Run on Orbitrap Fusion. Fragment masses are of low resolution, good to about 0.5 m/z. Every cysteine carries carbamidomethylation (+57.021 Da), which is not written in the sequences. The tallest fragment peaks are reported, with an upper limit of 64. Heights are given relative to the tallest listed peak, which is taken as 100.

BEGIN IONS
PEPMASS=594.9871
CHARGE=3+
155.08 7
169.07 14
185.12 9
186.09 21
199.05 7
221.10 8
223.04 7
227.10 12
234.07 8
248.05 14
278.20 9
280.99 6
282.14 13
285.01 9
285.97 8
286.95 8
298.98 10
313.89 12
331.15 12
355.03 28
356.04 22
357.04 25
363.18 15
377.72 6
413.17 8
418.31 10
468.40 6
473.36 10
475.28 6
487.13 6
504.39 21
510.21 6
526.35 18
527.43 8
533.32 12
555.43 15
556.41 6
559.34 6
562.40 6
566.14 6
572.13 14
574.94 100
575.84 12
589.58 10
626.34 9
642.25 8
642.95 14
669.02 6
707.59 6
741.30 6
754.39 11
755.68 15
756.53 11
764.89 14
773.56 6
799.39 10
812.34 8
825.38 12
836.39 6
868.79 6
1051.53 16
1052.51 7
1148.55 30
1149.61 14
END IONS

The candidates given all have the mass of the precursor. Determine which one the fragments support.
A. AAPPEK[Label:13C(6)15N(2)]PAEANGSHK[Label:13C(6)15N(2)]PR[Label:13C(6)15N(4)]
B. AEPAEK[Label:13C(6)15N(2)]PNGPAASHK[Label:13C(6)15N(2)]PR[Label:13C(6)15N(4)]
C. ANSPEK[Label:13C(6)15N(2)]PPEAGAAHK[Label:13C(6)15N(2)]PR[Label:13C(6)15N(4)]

C
b and y ions that find a matching peak: 6 for A, 13 for B and 20 for C.

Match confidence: 99%
Identified fragments: y11++ at 574.94; y11 at 1148.55; y14+++ at 504.39; b2 at 186.09; y10++ at 526.35; y10 at 1051.53; y4 at 555.43; y11 isotope at 1149.61; y12++ at 642.95; b2-NH3 at 169.07; y2 at 282.14; y5++ at 313.89; y8 at 825.38; y7 at 754.39; y15++ at 799.39; y3 at 418.31; y1 at 185.12; y4++ at 278.20; y5 at 626.34; y8++ at 413.17; b8-NH3 at 812.34; y10 isotope at 1052.51; y4 isotope at 556.41; y13++ at 707.59